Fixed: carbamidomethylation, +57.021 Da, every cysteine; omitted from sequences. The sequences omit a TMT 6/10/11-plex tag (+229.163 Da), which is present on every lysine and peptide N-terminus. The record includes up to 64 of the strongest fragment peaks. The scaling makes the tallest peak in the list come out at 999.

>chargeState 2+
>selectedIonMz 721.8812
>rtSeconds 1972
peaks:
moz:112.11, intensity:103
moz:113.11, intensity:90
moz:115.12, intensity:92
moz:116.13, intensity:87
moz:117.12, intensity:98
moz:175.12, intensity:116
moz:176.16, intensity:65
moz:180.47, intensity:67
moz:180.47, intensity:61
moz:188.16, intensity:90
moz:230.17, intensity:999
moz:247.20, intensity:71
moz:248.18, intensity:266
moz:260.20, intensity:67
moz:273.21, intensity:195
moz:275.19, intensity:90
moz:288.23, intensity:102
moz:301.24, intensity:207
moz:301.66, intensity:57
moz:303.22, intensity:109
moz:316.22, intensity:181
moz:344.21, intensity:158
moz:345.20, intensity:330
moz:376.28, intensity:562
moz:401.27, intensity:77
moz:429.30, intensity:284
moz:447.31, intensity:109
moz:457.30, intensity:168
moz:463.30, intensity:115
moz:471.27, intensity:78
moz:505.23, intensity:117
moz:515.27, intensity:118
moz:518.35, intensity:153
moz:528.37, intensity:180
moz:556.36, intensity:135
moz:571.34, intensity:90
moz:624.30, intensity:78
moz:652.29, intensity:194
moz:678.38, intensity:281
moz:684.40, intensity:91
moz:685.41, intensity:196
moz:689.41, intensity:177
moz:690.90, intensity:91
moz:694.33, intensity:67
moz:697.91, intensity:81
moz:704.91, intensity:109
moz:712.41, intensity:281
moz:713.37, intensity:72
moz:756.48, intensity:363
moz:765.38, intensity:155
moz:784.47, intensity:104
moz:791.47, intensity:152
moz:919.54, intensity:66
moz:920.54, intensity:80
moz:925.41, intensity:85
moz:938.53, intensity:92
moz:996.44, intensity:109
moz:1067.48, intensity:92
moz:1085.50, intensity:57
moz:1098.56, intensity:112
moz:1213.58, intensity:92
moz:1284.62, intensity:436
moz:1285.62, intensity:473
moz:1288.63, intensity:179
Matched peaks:
230.17	intact tag
345.20	b1
376.28	y1
429.30	y2-18
447.31	y2
505.23	b2
518.35	y3
624.30	a3
652.29	b3
678.38	y4
713.37	parent-17^2
765.38	b4
791.47	y5
925.41	b5
938.53	y6
996.44	b6
1067.48	b7
1098.56	y7
Candidate: DCFLCAAK [0.99]
Chemical formula: C57[13C]8H105N13[15N]2O17S2
Calculated mass: 1441.7463 Da
Error: +1.0 ppm
Cleavages seen: 7 of 7
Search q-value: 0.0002
Protein's organism: Oceanidesulfovibrio marinus
Observed mass: 1441.748 Da
Residues the ladder does not order: none

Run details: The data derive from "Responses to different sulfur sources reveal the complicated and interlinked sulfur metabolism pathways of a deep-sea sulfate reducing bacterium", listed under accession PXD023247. The sample was prepared from Oceanidesulfovibrio marinus. Sample conditions: run type: fraction series; strain: CS1; material: cells. The sample was digested using trypsin. MS instrument: Q Exactive Plus | fragmentation: HCD.